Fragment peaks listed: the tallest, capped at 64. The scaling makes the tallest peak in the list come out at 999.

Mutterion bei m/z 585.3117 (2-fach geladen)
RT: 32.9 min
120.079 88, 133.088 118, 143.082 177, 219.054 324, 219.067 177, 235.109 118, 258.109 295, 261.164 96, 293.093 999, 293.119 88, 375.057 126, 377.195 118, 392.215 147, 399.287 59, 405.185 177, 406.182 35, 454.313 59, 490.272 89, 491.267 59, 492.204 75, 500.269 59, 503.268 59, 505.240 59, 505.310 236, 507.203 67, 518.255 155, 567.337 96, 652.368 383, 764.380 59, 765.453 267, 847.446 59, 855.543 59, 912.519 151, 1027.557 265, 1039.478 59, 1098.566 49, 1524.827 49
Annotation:
y4 392.22
y6 652.37
y7 765.45
y8 912.52
y9 1027.56
b2 143.08
b3 258.11
b8-H2O 847.45
Imm-F 120.08
Interpretation: AADFLFISGTK
Est. probability: 99%
Alternatives: none
Formula: C55H84N12O16; Error: -3.4 ppm; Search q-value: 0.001; Order not fixed by the main ion series: F6-I7, S8-K11

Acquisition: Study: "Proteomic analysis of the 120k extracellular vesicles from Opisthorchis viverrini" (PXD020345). The sample was obtained from Opisthorchis viverrini. Vesicles from adult fluke culture medium purified by ultracentrifugation and an iodixanol gradient; trypsin shaving, sonication cargo release, Triton/SDS membrane solubilisation; in-gel digestion (5 slices); Eksigent nanoLC C18, TripleTOF 6600, positive mode, information-dependent acquisition. Sample conditions: material: 120k extracellular vesicles from adult worm excretory/secretory products; medium: RPMI 1640 with 1% glucose; extract: surface peptides (trypsin shaving). Cleavage enzyme: trypsin. Tandem mass spectra were obtained on TripleTOF 6600.